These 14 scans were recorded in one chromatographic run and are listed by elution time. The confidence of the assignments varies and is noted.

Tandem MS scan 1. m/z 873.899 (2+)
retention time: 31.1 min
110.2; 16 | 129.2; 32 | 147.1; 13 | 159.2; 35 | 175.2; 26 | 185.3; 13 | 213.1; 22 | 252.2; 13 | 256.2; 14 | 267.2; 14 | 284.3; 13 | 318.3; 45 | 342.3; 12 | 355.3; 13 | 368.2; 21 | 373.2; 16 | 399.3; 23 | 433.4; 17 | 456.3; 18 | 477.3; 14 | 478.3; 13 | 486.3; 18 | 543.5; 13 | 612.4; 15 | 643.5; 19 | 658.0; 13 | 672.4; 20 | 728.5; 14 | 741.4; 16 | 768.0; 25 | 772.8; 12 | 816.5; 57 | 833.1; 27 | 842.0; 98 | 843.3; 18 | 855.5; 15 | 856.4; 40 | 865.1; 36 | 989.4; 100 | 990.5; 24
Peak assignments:
ion	m/z
y1-H2O	129.2
y1	147.1
W immonium	159.2
a2	185.3
b2	213.1
y3	318.3
b3	399.3
y4	433.4
b4	456.3
b5	543.5
b6-H2O	612.4
b14²⁺	658.0
b7-NH3	741.4
y16²⁺	768.0
y17²⁺	816.5
b8	855.5
precursor-H2O²⁺	865.1
y11	989.4
y11 iso1	990.5
Match: DPWGSSKPGSNSGGN[Deamidated]GNK 55%

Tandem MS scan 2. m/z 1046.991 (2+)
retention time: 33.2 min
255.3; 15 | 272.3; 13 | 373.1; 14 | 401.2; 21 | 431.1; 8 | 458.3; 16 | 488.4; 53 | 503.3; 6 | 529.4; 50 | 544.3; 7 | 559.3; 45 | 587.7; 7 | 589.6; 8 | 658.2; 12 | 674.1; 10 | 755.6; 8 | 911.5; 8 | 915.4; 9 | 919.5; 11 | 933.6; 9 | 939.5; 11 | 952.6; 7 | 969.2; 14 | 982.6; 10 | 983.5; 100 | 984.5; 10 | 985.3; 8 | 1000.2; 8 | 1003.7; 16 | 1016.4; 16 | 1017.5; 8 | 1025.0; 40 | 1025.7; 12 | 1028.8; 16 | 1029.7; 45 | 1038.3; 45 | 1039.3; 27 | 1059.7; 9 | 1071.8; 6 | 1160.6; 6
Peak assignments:
ion	m/z
y2-NH3	255.3
y2	272.3
y3	373.1
b4	529.4
y5	559.3
b5	658.2
b17²⁺	911.5
b7	915.4
y9	933.6
y18²⁺	969.2
precursor-H2O²⁺	1038.3
b9-H2O	1071.8
Match: REKDEQQ[Deamidated]SSATTATGETPR 50%; REKDEQ[Deamidated]QSSATTATGETPR 40%

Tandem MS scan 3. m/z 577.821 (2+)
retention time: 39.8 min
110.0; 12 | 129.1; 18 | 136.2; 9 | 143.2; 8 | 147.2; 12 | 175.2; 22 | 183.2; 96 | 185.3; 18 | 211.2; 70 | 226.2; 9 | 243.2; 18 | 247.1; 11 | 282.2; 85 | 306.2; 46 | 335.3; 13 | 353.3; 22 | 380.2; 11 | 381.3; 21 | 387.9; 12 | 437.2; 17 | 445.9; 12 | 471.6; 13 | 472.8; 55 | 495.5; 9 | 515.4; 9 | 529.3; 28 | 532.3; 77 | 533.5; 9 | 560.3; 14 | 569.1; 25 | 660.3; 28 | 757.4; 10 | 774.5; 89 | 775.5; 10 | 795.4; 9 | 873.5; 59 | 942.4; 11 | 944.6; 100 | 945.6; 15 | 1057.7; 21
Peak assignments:
ion	m/z
y1	175.2
a2	183.2
b2	211.2
b3	282.2
y2	306.2
a4	353.3
b4	381.3
y6²⁺	387.9
y7²⁺	437.2
y8²⁺	472.8
y9²⁺	529.3
y4	532.3
y4 iso1	533.5
precursor-H2O²⁺	569.1
y5	660.3
y6-NH3	757.4
y6	774.5
y6 iso1	775.5
y7	873.5
y8	944.6
y8 iso1	945.6
y9	1057.7
Match: PLAVNKPEMR 99%
Matched intensity: 81%
Residues the ladder does not order: P7-E8

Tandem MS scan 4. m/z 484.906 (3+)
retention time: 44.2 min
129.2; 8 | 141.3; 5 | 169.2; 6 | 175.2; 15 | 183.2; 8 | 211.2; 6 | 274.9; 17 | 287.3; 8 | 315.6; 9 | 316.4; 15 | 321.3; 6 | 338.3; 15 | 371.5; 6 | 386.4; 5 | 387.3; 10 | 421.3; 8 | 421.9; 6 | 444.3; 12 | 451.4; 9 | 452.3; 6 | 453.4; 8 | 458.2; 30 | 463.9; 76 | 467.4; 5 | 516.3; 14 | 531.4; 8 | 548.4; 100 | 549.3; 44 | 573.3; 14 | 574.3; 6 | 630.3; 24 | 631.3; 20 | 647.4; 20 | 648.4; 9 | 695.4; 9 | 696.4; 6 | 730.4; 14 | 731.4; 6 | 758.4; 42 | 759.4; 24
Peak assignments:
ion	m/z
y1	175.2
b1	183.2
y4²⁺	274.9
b5²⁺	287.3
b6²⁺	315.6
y2-NH3	321.3
y2	338.3
b3	387.3
b8-H2O²⁺	444.3
y3	451.4
b8²⁺	453.4
b4	516.3
y4-NH3	531.4
y4	548.4
y4 iso1	549.3
b5	573.3
b5 iso1	574.3
b6	630.3
y5	695.4
b7	758.4
b7 iso1	759.4
Match: [Delta:H(2)C(2)]-RGFEGGQM[Oxidation]PLYR 85%
Matched intensity: 61%
Residues the ladder does not order: G2-F3

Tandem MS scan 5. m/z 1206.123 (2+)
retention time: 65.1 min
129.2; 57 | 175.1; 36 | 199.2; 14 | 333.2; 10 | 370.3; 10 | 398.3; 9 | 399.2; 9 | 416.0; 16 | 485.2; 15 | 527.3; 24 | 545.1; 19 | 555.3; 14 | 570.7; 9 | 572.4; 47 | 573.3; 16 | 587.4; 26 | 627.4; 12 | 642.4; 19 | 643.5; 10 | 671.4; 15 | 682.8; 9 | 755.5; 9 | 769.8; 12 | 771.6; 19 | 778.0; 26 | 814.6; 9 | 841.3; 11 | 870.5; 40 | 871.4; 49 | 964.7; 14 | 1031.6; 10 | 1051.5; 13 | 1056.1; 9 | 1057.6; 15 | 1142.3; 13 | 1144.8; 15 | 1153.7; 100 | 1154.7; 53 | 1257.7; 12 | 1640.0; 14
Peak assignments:
ion	m/z
y1	175.1
a2	199.2
b5	527.3
y4-NH3	555.3
y4	572.4
y4 iso1	573.3
b6	642.4
b6 iso1	643.5
y5	671.4
b7	771.6
y7	870.5
b9-NH3	964.7
b10	1144.8
y10	1153.7
y10 iso1	1154.7
b11	1257.7
y14	1640.0
Match: LIKGDDEPIYLPADAQVPYHR with an M+1 precursor 99%
Matched intensity: 55%
Residues the ladder does not order: L1-D5, P8-Y10, P12-D14, A15-Q16, P18-H20

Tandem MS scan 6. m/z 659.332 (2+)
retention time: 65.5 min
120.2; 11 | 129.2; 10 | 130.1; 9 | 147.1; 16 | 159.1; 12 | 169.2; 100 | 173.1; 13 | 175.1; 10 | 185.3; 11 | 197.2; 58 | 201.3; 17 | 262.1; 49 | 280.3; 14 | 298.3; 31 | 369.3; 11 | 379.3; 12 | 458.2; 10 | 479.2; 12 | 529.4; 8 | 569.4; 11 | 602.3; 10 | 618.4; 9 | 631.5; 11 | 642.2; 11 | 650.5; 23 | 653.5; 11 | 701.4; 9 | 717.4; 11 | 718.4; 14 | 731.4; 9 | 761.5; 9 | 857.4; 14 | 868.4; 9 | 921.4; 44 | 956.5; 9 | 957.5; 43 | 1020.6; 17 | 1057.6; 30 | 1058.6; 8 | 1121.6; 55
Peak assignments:
ion	m/z
y1	147.1
a2	169.2
b2	197.2
b3-H2O	280.3
b3	298.3
a4	369.3
b4-H2O	379.3
precursor-H2O²⁺	650.5
y5	701.4
y7	921.4
y8	1020.6
y9	1121.6
Match: PVTVGYMYM[Oxidation]LK 70%; PVTVGYM[Oxidation]YMLK 30%

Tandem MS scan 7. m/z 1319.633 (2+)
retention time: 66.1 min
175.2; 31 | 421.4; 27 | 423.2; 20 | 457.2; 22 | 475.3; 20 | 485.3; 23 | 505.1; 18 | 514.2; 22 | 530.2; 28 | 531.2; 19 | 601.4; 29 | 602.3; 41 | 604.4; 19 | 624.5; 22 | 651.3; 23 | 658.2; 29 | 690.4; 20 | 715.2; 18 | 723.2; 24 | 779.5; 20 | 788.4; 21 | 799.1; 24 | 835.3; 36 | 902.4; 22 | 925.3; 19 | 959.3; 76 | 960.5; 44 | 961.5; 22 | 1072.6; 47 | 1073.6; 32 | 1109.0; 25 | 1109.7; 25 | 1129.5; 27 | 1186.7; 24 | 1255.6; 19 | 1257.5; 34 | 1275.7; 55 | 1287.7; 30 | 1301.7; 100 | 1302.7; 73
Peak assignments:
ion	m/z
y1	175.2
b3	421.4
y4-NH3	457.2
y5-NH3	514.2
y6	602.3
y8	788.4
b7	835.3
y10	902.4
y11	959.3
y11 iso1	960.5
y12	1072.6
y12 iso1	1073.6
y22²⁺	1109.0
a11	1287.7
Match: M[Oxidation]LC[Carbamidomethyl]PGFIDQ[Deamidated]HVHLIGGGGEAGPTTR with an M+1 precursor 85%
Matched intensity: 39%
Residues the ladder does not order: M1-C3, P4-I7, D8-L13, G18-E19, A20-T24

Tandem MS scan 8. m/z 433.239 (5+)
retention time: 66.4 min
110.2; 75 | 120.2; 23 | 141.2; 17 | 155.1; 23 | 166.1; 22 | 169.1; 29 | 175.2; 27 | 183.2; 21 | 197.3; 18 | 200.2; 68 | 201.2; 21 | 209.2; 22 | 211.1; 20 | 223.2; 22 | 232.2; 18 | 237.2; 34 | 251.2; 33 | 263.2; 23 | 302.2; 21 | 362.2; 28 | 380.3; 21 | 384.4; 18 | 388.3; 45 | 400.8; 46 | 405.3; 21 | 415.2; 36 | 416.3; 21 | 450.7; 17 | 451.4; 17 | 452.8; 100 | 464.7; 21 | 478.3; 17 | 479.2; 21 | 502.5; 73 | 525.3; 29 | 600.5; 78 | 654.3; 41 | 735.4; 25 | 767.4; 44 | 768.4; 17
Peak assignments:
ion	m/z
H immonium	110.2
y1	175.2
a2	200.2
y2	232.2
y5²⁺	263.2
y7²⁺	384.4
y4	388.3
y11³⁺	400.8
y8²⁺	452.8
y9²⁺	502.5
y5	525.3
y11²⁺	600.5
y6	654.3
y7	767.4
y7 iso1	768.4
Match: NLAELHVGQPVVHLEHGVGR with an M+1 precursor 99%
Matched intensity: 55%
Residues the ladder does not order: N1-Q9, P10-V11, G17-V18

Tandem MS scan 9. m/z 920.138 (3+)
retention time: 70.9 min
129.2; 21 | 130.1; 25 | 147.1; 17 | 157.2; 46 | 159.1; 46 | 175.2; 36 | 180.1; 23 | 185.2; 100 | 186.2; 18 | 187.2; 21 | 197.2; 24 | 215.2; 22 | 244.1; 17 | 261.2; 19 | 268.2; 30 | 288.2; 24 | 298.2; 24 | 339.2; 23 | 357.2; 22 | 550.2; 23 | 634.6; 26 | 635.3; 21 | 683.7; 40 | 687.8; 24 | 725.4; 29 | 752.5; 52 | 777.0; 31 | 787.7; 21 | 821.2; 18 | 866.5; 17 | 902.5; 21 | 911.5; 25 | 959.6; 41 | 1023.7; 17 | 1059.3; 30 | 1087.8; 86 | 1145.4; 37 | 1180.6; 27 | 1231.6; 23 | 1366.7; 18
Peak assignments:
ion	m/z
a2 or y1-H2O	157.2
W immonium	159.1
y1	175.2
b2	185.2
y4²⁺	244.1
b3	298.2
y3-NH3 or b8²⁺	357.2
y11²⁺	687.8
y6	725.4
y12²⁺	752.5
y20³⁺	787.7
y21³⁺	821.2
y14²⁺	866.5
y15²⁺	959.6
y16²⁺	1023.7
y17²⁺	1059.3
y18²⁺	1087.8
y19²⁺	1145.4
y20²⁺	1180.6
b13-H2O	1366.7
Match: IAITAN[Deamidated]GAQWLDENREHLTHIQAR 80%; IAITANGAQ[Deamidated]WLDENREHLTHIQAR 10%

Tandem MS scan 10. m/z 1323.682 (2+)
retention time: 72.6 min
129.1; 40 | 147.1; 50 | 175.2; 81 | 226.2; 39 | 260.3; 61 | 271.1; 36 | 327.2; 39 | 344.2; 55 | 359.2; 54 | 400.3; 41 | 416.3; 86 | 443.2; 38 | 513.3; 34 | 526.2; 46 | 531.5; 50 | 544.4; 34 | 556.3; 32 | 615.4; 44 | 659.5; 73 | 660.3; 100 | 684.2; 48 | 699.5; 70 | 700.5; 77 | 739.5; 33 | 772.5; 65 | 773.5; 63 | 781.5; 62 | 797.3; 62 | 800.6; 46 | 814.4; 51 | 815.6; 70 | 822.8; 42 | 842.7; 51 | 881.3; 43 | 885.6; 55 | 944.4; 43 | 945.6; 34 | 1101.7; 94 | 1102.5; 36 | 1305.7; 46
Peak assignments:
ion	m/z
a1 or y1-H2O	129.1
y1	147.1
y2	260.3
y3	359.2
b4	400.3
y4	416.3
y6	659.5
b7	699.5
y7	772.5
b8	814.4
y8	885.6
b11	1101.7
Match: RGSVAIDDEGTPGQYNVLIENGVLK with an M+2 precursor 75%; RGSVAIDDEGTPGQYNVLIEN[Deamidated]GVLK with an M+1 precursor 25%

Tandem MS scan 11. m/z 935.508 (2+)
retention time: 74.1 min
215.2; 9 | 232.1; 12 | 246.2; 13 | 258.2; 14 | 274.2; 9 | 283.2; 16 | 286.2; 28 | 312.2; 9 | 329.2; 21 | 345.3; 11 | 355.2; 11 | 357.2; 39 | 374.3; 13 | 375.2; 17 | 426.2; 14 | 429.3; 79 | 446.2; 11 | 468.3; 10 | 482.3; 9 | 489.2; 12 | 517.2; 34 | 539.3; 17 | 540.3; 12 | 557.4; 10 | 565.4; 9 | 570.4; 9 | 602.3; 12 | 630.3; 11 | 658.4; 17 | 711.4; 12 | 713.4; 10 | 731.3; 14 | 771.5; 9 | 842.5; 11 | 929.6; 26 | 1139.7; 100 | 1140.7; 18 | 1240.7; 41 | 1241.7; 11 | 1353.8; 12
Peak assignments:
ion	m/z
a3 or y2-NH3	258.2
b3	286.2
a4	329.2
b4	357.2
y4	429.3
a5	489.2
b5	517.2
y5-H2O	539.3
y5	557.4
y11²⁺	570.4
a6	602.3
b6	630.3
y6	658.4
b7-H2O	713.4
b7	731.3
y7	771.5
y8	842.5
y9	929.6
y11	1139.7
y11 iso1	1140.7
y12	1240.7
y12 iso1	1241.7
y13	1353.8
Match: N[Deamidated]GLAC[Carbamidomethyl]ITPISALTQPGKK 95%
Matched intensity: 74%
Residues the ladder does not order: N1-L3, P8-I9, P15-K18

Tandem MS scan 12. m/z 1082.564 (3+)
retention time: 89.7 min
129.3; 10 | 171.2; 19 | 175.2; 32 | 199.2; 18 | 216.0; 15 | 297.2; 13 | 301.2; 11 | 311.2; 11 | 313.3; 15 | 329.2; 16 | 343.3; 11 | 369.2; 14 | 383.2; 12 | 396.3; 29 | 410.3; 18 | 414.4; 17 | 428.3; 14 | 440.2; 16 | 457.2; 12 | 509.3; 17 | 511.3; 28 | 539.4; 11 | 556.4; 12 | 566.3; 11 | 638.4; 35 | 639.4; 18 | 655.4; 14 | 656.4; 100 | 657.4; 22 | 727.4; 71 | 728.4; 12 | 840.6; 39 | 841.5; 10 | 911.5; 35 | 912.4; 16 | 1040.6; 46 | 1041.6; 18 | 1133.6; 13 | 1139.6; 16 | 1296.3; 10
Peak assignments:
ion	m/z
a2	171.2
y1	175.2
b2	199.2
b3	313.3
b4-H2O	396.3
b4	414.4
b5-H2O	509.3
a6	556.4
b6-H2O	566.3
b7-NH3 or y6-H2O	638.4
b7	655.4
y6	656.4
y6 iso1	657.4
y7	727.4
y7 iso1	728.4
y8	840.6
y8 iso1	841.5
y9	911.5
y9 iso1	912.4
y10	1040.6
y10 iso1	1041.6
y23²⁺	1133.6
y11	1139.6
Match: VVNTLGAPIDGKGPVDND[Dehydrated]GFSAVEAIAPGVIDR 15%; VVNTLGAPIDGKGPVD[Dehydrated]NDGFSAVEAIAPGVIDR 15%; VVNTLGAPIDGKGPVDNDGFS[Dehydrated]AVEAIAPGVIDR 5%

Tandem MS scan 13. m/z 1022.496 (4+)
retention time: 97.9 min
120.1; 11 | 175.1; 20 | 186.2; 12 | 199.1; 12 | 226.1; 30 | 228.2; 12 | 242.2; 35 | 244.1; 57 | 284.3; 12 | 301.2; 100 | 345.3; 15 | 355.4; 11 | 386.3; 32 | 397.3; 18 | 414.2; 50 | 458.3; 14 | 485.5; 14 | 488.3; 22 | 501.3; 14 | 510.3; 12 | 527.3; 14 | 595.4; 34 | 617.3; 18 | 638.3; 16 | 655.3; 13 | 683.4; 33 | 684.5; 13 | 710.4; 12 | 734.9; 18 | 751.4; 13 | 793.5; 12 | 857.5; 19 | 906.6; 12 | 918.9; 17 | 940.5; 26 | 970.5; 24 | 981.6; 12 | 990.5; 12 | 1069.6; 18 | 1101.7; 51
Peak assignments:
ion	m/z
F immonium	120.1
y1	175.1
b2-H2O	226.1
b2	244.1
b3	301.2
y3	345.3
b4-NH3	397.3
b4	414.2
y4	458.3
b5-NH3	510.3
b5	527.3
y5	595.4
b6-NH3	638.3
b6	655.3
b13²⁺	683.4
y6	710.4
y18³⁺	734.9
y7	857.5
y15²⁺ or y23³⁺	940.5
y8	970.5
y18²⁺	1101.7
Match: NEGILQLSLNADPQFDEPPKESYC[Carbamidomethyl]EQIIM[Oxidation]DHLGLR with an M+1 precursor 90%
Matched intensity: 66%
Residues the ladder does not order: N1-E2, L7-P13, Q14-E17, P18-I27, G33-L34

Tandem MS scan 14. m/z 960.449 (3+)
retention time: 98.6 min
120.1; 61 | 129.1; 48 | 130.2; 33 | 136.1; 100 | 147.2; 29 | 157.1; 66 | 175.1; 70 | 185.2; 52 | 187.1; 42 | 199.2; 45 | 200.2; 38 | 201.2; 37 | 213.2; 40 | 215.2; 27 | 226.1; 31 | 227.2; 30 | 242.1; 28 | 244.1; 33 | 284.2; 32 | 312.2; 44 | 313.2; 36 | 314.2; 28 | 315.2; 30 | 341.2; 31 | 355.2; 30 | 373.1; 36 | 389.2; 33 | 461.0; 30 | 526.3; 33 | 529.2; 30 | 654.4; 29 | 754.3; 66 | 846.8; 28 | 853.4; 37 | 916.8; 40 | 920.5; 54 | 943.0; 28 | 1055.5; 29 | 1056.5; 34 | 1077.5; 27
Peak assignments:
ion	m/z
y1-H2O	129.1
Y immonium	136.1
y1	147.2
b2	187.1
y2-H2O	226.1
y2	244.1
b4-H2O	355.2
b4	373.1
y6	754.3
y18²⁺	1055.5
Match: ADSVWPLM[Oxidation]TLDYMQDLDGGWQPVPK with an M+1 precursor 35%; ADSVWPLMTLDYM[Oxidation]QDLDGGWQPVPK with an M+1 precursor 30%; ADSVWPLM[Oxidation]TLDYMQ[Deamidated]DLDGGWQPVPK 5%

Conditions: Cells pelleted, boiled in SDS buffer, separated on 12% SDS-PAGE, each lane cut into six slices, reduced (TCEP), alkylated (iodoacetamide), trypsin digested in gel; HPLC-ESI-MS/MS on Orbitrap Fusion Lumos. Sample details: organism: Salmonella enterica serovar Typhimurium; material: cells; medium: M9CA medium with glucose. Enzyme used for proteolysis: trypsin. The data come from Orbitrap Fusion Lumos. Fragment tolerance: 0.5 m/z.